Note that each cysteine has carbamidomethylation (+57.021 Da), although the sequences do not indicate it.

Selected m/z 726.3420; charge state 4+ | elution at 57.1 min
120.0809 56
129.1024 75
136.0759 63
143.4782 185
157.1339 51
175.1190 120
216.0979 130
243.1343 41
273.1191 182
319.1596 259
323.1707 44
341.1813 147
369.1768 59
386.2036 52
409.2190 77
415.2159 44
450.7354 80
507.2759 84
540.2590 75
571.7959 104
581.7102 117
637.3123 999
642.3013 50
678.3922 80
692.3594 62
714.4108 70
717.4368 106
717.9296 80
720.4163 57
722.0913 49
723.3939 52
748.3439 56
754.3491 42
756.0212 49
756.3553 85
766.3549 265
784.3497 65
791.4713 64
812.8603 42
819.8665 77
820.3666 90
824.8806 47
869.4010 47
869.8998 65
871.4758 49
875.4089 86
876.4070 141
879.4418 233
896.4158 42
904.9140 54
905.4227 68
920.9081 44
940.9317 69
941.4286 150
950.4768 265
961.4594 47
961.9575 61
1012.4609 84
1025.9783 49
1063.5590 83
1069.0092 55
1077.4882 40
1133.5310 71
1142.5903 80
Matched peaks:
175.1190: y1 +R
409.2190: y3 +YA
540.2590: y4 +M
637.3123: y5 +P
319.1596: y5(2+)
766.3549: y6 +E
879.4418: y7 +L
950.4768: y8 +A
1063.5590: y9 +I
216.0979: b2 +TN
273.1191: b3 +G
386.2036: b4 +I
1012.4609: b20(2+)
1069.0092: b21(2+) +L
1133.5310: b22(2+) +E
748.3439: y6-H2O
369.1768: b4-NH3
722.0913: precursor-NH3(4+)
243.1343: internal LE
136.0759: imm(Y)
Assignment: TNGIMTGGYNDPGNKPALIALEPMYAR, carrying a calcium ion in place of two protons (+37.947 Da) at an undetermined site (40%)
Precursor neutral mass: 2901.339 Da

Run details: Origin (species): Caenorhabditis elegans. Conditions of this sample: treatment: BS3 cross-linking; dose: 0.5 mM BS3; extract: in-gel trypsin digest of cross-linked bands. The peptides result from digestion with trypsin. Spectra from Orbitrap Ascend.